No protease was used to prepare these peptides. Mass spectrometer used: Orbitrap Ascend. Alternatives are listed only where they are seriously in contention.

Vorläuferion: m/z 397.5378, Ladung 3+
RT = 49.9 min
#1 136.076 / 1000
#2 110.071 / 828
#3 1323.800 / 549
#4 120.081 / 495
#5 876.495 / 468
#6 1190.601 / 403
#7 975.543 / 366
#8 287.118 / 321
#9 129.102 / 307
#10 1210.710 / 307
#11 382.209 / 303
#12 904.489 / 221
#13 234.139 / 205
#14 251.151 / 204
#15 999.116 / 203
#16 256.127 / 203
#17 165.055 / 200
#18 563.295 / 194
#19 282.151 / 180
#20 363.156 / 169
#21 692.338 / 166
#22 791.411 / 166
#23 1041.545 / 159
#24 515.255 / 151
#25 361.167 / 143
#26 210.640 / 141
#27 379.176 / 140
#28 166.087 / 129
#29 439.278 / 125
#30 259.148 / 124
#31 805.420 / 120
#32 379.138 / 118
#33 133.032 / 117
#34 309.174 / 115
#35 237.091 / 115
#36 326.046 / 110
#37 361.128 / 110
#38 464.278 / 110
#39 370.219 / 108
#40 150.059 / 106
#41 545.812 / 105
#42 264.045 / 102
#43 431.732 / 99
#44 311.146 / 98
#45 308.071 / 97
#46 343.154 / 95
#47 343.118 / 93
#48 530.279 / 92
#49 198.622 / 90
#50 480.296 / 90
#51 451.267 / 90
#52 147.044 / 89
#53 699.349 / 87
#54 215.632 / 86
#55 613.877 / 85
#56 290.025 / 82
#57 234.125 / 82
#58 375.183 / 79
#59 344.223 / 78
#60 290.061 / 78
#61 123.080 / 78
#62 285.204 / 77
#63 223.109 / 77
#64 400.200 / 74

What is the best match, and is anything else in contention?
RKYDEVLHM (almost certain)

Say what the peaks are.
y1 150.059
y2 287.118
y3 400.200
b2 285.204
b4 563.295
b4(2+) 282.151
b5 692.338
b6 791.411
b7 904.489
b8 1041.545
b3-H2O(2+) 215.632
a7 876.495
parent 1190.601
imm(H) 110.071
imm(Y) 136.076

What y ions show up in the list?
y1, y2 and y3.

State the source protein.
Coatomer subunit alpha (COPA, P53621), residues 606 to 614.

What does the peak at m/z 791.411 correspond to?
m/z 791.411 corresponds to b6, i.e. the first 6 residues (RKYDEV), charge 1+.

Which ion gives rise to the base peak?
m/z 136.076: imm(Y), the immonium ion of tyrosine.